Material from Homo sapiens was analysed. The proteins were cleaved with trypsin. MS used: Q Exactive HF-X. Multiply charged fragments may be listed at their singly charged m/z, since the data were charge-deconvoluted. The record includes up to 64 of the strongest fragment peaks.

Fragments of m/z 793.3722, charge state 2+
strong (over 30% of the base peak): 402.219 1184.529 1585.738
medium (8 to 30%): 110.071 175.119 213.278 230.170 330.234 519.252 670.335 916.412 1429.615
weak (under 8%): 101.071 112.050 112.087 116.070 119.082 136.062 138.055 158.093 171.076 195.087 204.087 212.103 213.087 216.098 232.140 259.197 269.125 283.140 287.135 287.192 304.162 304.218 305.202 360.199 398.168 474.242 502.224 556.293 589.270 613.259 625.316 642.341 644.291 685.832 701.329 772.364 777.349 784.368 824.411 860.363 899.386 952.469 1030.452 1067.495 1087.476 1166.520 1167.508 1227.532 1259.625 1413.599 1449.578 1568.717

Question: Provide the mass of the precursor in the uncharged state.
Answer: It comes to 1584.730 Da, via (m/z − 1.00728) × 2.

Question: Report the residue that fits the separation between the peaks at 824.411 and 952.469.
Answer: Here the gap is 128.058, a match for glutamine (Q) with its residue mass of 128.059.

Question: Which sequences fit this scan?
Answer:
- (+229.16)-GDPGNPGQDSQER (prob. 0.99)

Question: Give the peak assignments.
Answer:
1585.74	prec
402.22	b2
1184.53	y11
519.25	y4
670.34	b5
175.12	y1
916.41	y8
230.17	intact tag
1067.50	b9
287.19	b1
642.34	a5
398.17	int(PGQD)
824.41	b7
899.39	y8-NH3
556.29	b4
101.07	imm(Q)
283.14	int(PGQ)
269.13	int(PGN)
112.09	imm(R-NH3)
784.37	prec-H2O²⁺
259.20	a1
212.10	int(NP)
1166.52	y11-H2O
158.09	y1-NH3
1087.48	y10
304.16	y2
1030.45	y9
216.10	int(SQ)
1167.51	y11-NH3
502.22	y4-NH3
287.14	y2-NH3
952.47	b8
613.26	int(PGQDSQ)
213.09	int(DP)

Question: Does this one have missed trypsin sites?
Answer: Count: 0.

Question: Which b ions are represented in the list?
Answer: b1, b2, b4, b5, b7, b8 and b9.